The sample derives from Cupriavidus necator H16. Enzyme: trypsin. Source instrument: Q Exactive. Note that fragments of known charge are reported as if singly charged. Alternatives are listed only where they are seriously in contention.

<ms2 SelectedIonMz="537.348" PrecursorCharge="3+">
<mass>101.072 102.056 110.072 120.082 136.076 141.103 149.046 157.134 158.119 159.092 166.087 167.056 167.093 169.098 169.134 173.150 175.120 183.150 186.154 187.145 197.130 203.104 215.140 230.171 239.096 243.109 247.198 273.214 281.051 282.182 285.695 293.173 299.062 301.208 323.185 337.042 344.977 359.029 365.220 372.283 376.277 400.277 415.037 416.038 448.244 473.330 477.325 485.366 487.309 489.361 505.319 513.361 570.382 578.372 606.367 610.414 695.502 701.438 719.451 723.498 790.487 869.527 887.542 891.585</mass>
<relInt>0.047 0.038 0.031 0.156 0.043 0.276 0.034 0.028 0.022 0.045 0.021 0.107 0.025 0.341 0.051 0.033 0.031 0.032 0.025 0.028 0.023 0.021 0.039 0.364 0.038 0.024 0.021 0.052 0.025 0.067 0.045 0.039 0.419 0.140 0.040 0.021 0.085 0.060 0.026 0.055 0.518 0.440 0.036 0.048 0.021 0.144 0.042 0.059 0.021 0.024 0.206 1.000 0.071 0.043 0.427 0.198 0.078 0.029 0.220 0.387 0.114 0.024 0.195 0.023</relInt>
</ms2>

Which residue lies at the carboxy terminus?
The residue is lysine (K).

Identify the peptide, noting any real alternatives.
[TMT6plex]-AVIPIPALTEK[TMT6plex] (secure)

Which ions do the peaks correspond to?
102.056 -> immonium E, 141.103 -> internal PA-28, 169.098 -> internal PA, 187.145 -> internal LT-28, 197.130 -> internal LT-18, 215.140 -> internal LT, 230.171 -> whole tag, 273.214 -> a1, 282.182 -> internal IPA, 301.208 -> b1, 372.283 -> a2, 376.277 -> y1, 400.277 -> b2, 485.366 -> a3, 487.309 -> y2-18, 505.319 -> y2, 513.361 -> b3, 606.367 -> y3, 610.414 -> b4, 695.502 -> a5, 701.438 -> y4-18, 719.451 -> y4, 723.498 -> b5, 790.487 -> y5, 869.527 -> y6-18, 887.542 -> y6, 891.585 -> b7

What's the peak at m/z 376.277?
The identity of the m/z 376.277 peak is y1: the last residue (K), charge 1+.

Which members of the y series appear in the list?
y1, y2, y3, y4, y5 and y6.

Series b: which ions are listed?
b1, b2, b3, b4, b5 and b7.